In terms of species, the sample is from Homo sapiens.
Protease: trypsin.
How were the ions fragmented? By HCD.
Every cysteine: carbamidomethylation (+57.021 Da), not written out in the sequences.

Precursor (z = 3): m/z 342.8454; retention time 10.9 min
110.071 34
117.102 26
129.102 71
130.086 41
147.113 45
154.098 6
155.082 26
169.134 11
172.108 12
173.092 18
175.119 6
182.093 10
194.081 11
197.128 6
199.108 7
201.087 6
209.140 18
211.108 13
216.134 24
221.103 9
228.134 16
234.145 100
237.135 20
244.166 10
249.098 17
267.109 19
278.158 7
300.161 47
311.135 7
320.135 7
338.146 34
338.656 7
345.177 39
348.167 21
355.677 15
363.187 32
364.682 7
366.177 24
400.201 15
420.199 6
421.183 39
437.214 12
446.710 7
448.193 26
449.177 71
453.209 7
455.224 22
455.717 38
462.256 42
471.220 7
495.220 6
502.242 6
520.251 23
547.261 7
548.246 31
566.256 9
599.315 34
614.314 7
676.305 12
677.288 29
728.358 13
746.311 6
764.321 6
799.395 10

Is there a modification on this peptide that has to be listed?
No reportable modification.

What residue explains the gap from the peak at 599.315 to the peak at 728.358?
The peaks are 129.043 apart, matching glutamate (E) with residue mass 129.043.

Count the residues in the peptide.
A total of 9 residues.

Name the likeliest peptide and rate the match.
VQAEHVESK - secure, 99%

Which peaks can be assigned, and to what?
110.071 = immonium H; 129.102 = y1-H2O; 130.086 = y1-NH3; 147.113 = y1; 173.092 = y3-H2O 2+; 201.087 = int(AE); 209.140 = int(HV-CO); 211.108 = b2-NH3; 216.134 = y2-H2O; 228.134 = b2; 234.145 = y2; 237.135 = int(HV); 249.098 = int(EH-H2O); 267.109 = int(EH); 300.161 = y5 2+; 320.135 = int(AEH-H2O); 338.146 = int(AEH); 345.177 = y3-H2O; 348.167 = int(EHV-H2O); 355.677 = y6-H2O 2+; 363.187 = y3; 364.682 = y6 2+; 366.177 = int(EHV); 400.201 = y7 2+; 437.214 = int(AEHV); 453.209 = int(HVES); 455.224 = y8-H2O 2+; 455.717 = y8-NH3 2+; 462.256 = y4; 495.220 = int(EHVE); 547.261 = b5-H2O; 548.246 = b5-NH3; 599.315 = y5; 728.358 = y6; 799.395 = y7

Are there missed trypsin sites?
It has none.

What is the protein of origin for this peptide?
T-complex protein 1 subunit zeta-2 (CCT6B, Q92526), residues 466 to 474.

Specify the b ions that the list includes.
b2.